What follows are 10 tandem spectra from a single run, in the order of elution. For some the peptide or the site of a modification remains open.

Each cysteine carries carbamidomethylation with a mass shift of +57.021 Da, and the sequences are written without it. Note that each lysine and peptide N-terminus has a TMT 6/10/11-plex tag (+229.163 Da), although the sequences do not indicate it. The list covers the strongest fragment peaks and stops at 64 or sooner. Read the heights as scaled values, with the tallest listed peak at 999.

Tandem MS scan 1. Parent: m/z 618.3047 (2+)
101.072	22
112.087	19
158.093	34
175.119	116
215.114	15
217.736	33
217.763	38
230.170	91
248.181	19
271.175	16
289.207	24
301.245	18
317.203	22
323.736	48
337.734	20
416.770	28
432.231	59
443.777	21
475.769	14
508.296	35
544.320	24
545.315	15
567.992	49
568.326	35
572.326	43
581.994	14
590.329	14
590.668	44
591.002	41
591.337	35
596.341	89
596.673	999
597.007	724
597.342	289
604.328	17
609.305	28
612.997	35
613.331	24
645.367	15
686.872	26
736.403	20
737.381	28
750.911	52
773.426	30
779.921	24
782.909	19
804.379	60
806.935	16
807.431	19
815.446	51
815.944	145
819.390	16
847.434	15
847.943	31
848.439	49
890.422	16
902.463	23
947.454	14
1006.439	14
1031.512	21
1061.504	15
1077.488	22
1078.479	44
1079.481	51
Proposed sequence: SDLGCGAGGGR (fairly confident)
Theoretical neutral mass: 1234.5927 Da
Mass error: +1.7 ppm
Order not fixed by the main ion series: G4-G6
Assigned peaks:
175.119	y1
804.379	y9
317.203	b1
432.231	b2
545.315	b3
819.390	b6
890.422	b7
947.454	b8
1061.504	b10
158.093	y1-17
215.114	y2-17
289.207	a1
609.305	precursor-18(2+)
112.087	immonium R-17
230.170	cleaved tag

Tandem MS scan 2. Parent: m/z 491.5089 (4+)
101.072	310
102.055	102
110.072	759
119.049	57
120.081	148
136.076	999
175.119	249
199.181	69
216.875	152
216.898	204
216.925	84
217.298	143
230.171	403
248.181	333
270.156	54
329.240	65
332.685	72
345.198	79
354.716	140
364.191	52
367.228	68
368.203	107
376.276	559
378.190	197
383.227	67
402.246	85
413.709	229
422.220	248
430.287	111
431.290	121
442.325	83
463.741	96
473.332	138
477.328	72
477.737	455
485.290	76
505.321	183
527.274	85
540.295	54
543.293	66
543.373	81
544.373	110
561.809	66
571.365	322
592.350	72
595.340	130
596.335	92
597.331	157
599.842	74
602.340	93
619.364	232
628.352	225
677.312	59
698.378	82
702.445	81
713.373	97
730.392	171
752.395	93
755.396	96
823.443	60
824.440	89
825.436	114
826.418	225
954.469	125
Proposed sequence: HIDCAQVYQNEK (confident)
Theoretical neutral mass: 1962.0035 Da
Mass error: +1.5 ppm
Order not fixed by the main ion series: I2-D3, Y8-Q9
Assigned peaks:
376.276	y1
505.321	y2
619.364	y3
367.228	b1
595.340	b3
378.190	b4(2+)
826.418	b5
413.709	b5(2+)
954.469	b6
477.737	b6(2+)
527.274	b7(2+)
602.340	y3-17
730.392	y4-17
101.072	immonium Q
102.055	immonium E
110.072	immonium H
136.076	immonium Y
230.171	cleaved tag

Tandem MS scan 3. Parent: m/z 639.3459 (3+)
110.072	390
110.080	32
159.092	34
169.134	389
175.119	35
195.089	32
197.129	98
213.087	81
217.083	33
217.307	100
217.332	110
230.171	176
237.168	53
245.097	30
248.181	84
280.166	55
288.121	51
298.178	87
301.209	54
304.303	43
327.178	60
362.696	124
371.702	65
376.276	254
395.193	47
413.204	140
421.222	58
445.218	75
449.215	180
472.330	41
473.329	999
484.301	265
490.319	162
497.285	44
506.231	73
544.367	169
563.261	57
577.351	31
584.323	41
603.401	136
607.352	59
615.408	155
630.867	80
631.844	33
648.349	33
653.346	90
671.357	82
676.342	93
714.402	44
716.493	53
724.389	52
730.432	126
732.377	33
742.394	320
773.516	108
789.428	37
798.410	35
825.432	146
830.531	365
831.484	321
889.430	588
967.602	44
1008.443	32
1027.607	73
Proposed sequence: APEGSAM[+15.9949]PVTDAAPK (confident)
Theoretical neutral mass: 1915.0127 Da
Mass error: +1.7 ppm
Order not fixed by the main ion series: P2-G4, P8-V9
Assigned peaks:
376.276	y1
473.329	y2
237.168	y2(2+)
544.367	y3
615.408	y4
730.432	y5
831.484	y6
1027.607	y8
301.209	b1
584.323	b4
671.357	b5
742.394	b6
889.430	b7
653.346	b5-18
724.389	b6-18
825.432	b7-64
714.402	a6
169.134	int PV-28
197.129	int PV
217.083	int TD
245.097	int M[+15.9949]P
280.166	int PVT-18
288.121	int TDA
298.178	int PVT
413.204	int PVTD
230.171	cleaved tag

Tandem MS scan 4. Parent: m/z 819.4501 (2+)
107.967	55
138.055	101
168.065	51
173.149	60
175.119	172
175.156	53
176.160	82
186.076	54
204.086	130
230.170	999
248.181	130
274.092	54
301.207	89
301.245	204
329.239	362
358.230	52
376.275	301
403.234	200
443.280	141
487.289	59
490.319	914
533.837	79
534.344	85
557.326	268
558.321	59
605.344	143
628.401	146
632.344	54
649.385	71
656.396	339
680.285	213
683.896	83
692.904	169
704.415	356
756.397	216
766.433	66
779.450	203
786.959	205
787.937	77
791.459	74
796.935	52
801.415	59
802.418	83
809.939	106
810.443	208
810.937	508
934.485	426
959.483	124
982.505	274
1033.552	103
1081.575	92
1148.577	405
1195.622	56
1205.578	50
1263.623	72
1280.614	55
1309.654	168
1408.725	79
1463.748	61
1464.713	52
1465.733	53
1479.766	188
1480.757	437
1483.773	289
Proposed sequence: VNNVYDVDNK (confident)
Theoretical neutral mass: 1636.8826 Da
Mass error: +1.8 ppm
Source protein: Ribosome quality control complex subunit NEMF (Nemf, A0A8I6A9M7)
Order not fixed by the main ion series: Y5-D6
Assigned peaks:
376.275	y1
490.319	y2
605.344	y3
704.415	y4
982.505	y6
1081.575	y7
1195.622	y8
1309.654	y9
329.239	b1
443.280	b2
557.326	b3
656.396	b4
934.485	b6
1033.552	b7
1148.577	b8
301.245	a1
628.401	a4
810.443	precursor-18(2+)
810.937	precursor-17(2+)
230.170	cleaved tag

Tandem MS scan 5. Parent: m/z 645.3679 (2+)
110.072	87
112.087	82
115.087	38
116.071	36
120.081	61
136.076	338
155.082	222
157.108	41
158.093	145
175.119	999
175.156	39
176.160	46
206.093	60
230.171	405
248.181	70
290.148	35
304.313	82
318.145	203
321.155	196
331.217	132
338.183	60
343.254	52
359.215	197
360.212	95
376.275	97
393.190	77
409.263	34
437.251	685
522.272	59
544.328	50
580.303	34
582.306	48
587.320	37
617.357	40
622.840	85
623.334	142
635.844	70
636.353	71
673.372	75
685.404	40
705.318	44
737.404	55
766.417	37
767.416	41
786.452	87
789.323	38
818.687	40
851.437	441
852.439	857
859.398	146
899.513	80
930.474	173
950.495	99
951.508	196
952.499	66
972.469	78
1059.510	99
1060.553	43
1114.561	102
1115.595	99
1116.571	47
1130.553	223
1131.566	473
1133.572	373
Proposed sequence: NTVELLTDR (fairly confident)
Theoretical neutral mass: 1288.7190 Da
Mass error: +1.8 ppm
Source protein: Cingulin (Cgn, A0ABK0LBY8)
Order not fixed by the main ion series: N1-V3, L6-T7
Assigned peaks:
175.119	y1
290.148	y2
617.357	y5
544.328	b3
673.372	b4
786.452	b5
1115.595	b8
157.108	y1-18
158.093	y1-17
636.353	precursor-18(2+)
112.087	immonium R-17
230.171	cleaved tag

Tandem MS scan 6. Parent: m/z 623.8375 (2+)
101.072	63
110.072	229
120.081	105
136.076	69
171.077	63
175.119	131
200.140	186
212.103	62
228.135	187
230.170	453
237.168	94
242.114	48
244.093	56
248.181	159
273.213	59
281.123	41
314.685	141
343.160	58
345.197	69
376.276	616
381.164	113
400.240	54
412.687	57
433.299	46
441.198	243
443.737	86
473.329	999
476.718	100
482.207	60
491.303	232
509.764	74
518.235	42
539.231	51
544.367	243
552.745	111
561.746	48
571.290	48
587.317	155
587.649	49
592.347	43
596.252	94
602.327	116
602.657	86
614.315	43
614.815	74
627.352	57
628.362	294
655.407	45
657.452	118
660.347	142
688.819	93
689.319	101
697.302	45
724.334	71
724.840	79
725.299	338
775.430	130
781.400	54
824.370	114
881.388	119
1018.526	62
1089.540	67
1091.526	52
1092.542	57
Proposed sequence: DLEPPSFGR (tentative); DLEQPPYR (doubtful)
Different peptides fit this precursor.
Assigned peaks (top candidate):
175.119	y1
660.347	y6
345.197	b1
587.317	b3
120.081	immonium F
230.170	cleaved tag

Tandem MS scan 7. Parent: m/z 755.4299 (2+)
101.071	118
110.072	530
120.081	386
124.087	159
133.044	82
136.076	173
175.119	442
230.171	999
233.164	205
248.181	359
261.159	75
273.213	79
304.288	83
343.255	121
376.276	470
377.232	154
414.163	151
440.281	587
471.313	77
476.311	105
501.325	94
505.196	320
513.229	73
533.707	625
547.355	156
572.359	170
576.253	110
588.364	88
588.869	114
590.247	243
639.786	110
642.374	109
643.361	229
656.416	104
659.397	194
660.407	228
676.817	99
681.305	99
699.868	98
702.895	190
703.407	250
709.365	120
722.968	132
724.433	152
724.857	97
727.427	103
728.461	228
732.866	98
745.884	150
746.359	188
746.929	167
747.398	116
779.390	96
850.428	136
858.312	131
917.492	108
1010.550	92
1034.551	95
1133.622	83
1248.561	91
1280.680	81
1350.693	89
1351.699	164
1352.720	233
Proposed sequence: FVALACNEK (confident)
Theoretical neutral mass: 1508.8427 Da
Mass error: +1.7 ppm
Source protein: DNA fragmentation factor subunit alpha (Dffa, A0ABK0LL66)
Order not fixed by the main ion series: C6-E8
Assigned peaks:
376.276	y1
779.390	y4
850.428	y5
1034.551	y7
1133.622	y8
377.232	b1
476.311	b2
547.355	b3
746.929	precursor-17(2+)
120.081	immonium F
133.044	immonium C(cam)
230.171	cleaved tag

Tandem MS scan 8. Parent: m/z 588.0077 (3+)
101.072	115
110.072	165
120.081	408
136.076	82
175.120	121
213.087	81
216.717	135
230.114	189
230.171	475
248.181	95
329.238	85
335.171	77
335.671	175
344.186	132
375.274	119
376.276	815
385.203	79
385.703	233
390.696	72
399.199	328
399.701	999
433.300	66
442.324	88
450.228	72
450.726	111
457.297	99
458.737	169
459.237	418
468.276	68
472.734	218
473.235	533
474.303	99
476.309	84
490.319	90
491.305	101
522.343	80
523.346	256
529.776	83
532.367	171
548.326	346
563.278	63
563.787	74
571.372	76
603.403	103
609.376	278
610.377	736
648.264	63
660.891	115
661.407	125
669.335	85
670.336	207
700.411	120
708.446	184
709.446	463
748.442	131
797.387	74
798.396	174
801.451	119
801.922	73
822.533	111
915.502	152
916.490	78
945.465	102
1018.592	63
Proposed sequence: VLEETNVSLGDK (confident)
Theoretical neutral mass: 1760.9926 Da
Mass error: +4.9 ppm
Order not fixed by the main ion series: none
Assigned peaks:
376.276	y1
491.305	y2
548.326	y3
661.407	y4
748.442	y5
329.238	b1
442.324	b2
571.372	b3
700.411	b4
801.451	b5
915.502	b6
230.171	cleaved tag

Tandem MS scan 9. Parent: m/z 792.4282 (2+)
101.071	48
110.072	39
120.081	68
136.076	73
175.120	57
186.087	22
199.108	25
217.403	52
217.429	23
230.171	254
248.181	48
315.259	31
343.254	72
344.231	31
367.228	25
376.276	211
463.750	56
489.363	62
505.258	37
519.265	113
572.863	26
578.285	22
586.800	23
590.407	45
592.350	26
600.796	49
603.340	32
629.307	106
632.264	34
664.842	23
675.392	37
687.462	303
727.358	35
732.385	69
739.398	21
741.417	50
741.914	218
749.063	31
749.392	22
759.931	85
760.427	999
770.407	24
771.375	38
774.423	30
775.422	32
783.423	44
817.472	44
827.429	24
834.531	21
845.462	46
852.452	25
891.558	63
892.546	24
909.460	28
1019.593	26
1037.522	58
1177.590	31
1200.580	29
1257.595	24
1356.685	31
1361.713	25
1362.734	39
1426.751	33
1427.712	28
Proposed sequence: LMEEIM[+15.9949]SEK (fairly confident)
Theoretical neutral mass: 1582.8352 Da
Mass error: +4.2 ppm
Source protein: Probable ATP-dependent RNA helicase DDX5 (Ddx5, A0A8I6G4Y3)
Order not fixed by the main ion series: M2-E3, S7-E8
Assigned peaks:
376.276	y1
592.350	y3
739.398	y4
343.254	b1
603.340	b3
732.385	b4
845.462	b5
675.392	y4-64
315.259	a1
817.472	a5
760.427	precursor-64(2+)
783.423	precursor-18(2+)
230.171	cleaved tag

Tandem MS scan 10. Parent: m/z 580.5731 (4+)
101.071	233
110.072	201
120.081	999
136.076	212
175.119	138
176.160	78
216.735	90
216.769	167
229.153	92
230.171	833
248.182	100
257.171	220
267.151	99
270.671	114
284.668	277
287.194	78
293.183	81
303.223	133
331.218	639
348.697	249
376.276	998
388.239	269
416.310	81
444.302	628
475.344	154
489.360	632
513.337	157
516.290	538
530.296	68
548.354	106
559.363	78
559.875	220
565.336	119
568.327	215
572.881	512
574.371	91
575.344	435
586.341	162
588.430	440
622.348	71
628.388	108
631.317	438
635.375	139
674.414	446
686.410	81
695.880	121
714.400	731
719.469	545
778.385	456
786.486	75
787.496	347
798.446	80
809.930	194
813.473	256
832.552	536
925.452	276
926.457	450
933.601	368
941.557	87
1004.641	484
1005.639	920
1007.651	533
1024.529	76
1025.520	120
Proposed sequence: NWPSRPYLFLDSTHK (fairly confident)
Theoretical neutral mass: 2318.2577 Da
Mass error: +2.4 ppm
Source protein: Unconventional myosin-Ib (Myo1b, Q05096)
Order not fixed by the main ion series: N1-W2, P3-L8, L10-D11, S12-T13
Assigned peaks:
376.276	y1
513.337	y2
257.171	y2(2+)
530.296	b2
622.348	b8(2+)
695.880	b9(2+)
809.930	b11(2+)
798.446	y5-18
586.341	y8-18(2+)
110.072	immonium H
120.081	immonium F
136.076	immonium Y
230.171	cleaved tag

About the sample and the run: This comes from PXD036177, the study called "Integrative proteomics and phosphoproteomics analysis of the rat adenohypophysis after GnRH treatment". Taxon: Rattus norvegicus. Recorded for this sample: material: adenohypophysis; multiplexed conditions: negative control and GnRH (gonadorelin) treated. The digesting enzyme was trypsin. Instrument: Q Exactive HF; fragmentation: HCD.